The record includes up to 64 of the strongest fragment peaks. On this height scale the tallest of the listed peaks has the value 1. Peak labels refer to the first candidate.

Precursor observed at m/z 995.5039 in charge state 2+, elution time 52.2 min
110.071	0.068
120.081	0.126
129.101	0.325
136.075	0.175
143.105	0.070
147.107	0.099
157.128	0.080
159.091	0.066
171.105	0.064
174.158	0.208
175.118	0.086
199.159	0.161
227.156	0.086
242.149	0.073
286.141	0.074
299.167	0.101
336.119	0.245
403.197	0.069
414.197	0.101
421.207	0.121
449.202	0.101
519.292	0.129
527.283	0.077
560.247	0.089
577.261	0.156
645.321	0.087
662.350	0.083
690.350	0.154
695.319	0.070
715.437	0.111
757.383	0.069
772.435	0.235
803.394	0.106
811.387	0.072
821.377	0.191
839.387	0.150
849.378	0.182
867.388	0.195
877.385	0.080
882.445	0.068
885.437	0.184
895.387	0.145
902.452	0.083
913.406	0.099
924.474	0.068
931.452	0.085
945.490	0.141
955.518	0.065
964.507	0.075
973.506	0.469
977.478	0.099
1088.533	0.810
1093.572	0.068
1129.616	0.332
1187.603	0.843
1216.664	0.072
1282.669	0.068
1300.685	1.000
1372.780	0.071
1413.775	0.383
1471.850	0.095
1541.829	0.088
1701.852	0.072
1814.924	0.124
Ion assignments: y1 +R at 175.12, y5 at 519.29, y8 +GPV at 772.44, y10 +SN at 973.51, y11 +D at 1088.53, y12 +V at 1187.60, y13 +L at 1300.69, y14 +I at 1413.78, y15 +Q at 1541.83, b3 +YDG at 336.12, b4 +L at 449.20, b5 +Q at 577.26, b6 +I at 690.35, y13-H2O at 1282.67, a4 at 421.21, a6 at 662.35, int LQ at 242.15, int DGL at 286.14, int DGLQ at 414.20, Imm-Y at 136.08
Hits:
* YDGLQILVDSNGPVGSTVR | good, 90%
Mods: none
Chemical formula: C86H140N24O30
Precursor error: -11.8 ppm
Observed mass: 1988.993 Da
Residues the ladder does not order: Y1-G3, S10-N11, G12-V14, G15-V18

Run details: Enzyme: trypsin.